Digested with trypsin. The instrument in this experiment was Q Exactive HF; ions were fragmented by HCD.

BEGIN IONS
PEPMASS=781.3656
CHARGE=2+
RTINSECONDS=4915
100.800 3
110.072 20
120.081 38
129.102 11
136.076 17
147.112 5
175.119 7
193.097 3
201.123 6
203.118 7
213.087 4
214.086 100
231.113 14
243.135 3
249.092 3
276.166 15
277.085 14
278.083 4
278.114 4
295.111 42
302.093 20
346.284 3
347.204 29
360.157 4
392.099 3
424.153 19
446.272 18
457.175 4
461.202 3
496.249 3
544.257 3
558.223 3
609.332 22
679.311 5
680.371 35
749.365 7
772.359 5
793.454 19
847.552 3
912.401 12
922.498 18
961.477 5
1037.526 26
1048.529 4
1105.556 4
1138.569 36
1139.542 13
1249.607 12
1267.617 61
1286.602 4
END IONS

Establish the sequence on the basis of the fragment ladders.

Converting the precursor at m/z 781.3656 (2+) to neutral mass gives 1560.717 Da.

In the y series, reading runs from the C-terminus and begins at water plus a proton (19.018):
y1 175.119: +156.101 = R
y2 276.166: +101.047 = T
y3 347.204: +71.038 = A
y4 446.272: +99.068 = V
y5 609.332: +163.060 = Y
y6 680.371: +71.039 = A
y7 793.454: +113.083 = L/I
y8 922.498: +129.044 = E
y9 1037.526: +115.028 = D
y10 1138.569: +101.043 = T
y11 1267.617: +129.048 = E
Beyond the last y ion, up to the whole peptide (MH+): 294.11 = maybe F + M(+15.99), or M + Y; order not shown

b ions read from the N-terminal end; the starting point is a proton (1.007):
b2 295.111: +294.104 = maybe F + M(+15.99), or M + Y; order not shown
b3 424.153: +129.042 = E

Reading, N- to C-terminus: [gap 294.104]ETDELAYVATR (unresolved stretches are given as masses). L stands for leucine or isoleucine, which have the same mass.

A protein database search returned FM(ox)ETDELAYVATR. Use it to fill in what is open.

Gap 294.104 -> FM(ox) (294.104)
The peptide's calculated mass is 1560.713 Da.

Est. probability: 99%
Identified fragments: F immonium 120.08, Y immonium 136.08, y_1 175.12, b_2-CH4SO 231.11, internal EL 243.14, internal M(ox)E-CO 249.09, y_2 276.17, internal M(ox)E 277.09, b_2 295.11, y_3 347.20, b_3-CH4SO 360.16, b_3 424.15, y_4 446.27, b_4-CH4SO 461.20, y_5 609.33, y_6 680.37, precursor-CH4SO^2+ 749.37, precursor-H2O^2+ 772.36, y_7 793.45, y_8 922.50, y_9 1037.53, y_10 1138.57, y_11-H2O 1249.61, y_11 1267.62